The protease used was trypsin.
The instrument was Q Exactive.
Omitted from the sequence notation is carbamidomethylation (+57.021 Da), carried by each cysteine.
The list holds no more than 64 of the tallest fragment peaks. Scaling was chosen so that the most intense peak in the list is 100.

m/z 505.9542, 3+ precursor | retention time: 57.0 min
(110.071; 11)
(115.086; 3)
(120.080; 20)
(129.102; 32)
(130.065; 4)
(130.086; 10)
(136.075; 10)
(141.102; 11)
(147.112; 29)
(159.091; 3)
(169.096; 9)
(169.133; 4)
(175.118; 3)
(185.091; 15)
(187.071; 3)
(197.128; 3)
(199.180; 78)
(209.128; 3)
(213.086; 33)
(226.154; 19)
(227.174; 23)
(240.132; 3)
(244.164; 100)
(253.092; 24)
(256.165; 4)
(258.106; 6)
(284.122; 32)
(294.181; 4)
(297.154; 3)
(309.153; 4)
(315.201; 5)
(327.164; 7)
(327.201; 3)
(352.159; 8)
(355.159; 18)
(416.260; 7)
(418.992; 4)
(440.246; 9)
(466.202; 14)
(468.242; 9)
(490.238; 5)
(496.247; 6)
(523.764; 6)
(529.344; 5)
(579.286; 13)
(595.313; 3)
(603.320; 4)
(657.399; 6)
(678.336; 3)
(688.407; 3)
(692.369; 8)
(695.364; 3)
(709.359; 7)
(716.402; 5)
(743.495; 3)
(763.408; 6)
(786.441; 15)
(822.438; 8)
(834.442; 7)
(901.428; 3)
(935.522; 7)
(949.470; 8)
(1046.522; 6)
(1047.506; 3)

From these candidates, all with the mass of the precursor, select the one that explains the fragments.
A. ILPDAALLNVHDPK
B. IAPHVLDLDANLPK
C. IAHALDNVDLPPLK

The answer is A, ILPDAALLNVHDPK. Matches (b and y ions) = 8 for A, 2 for B and 3 for C.

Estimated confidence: confident
Assignments:
244.164,y2+
199.180,a2+
129.102,y1-H2O+
284.122,internal-PDA
147.112,y1+
227.174,b2+
226.154,y2-H2O+
355.159,internal-PDAA
466.202,internal-NVHD
110.071,imm. H
130.086,y1-NH3+
468.242,internal-PDAAL
822.438,y7+
352.159,internal-VHD
709.359,y6+
935.522,y8+
496.247,y4+
258.106,internal-DAA
256.165,internal-AAL
327.201,internal-LNV
595.313,y5+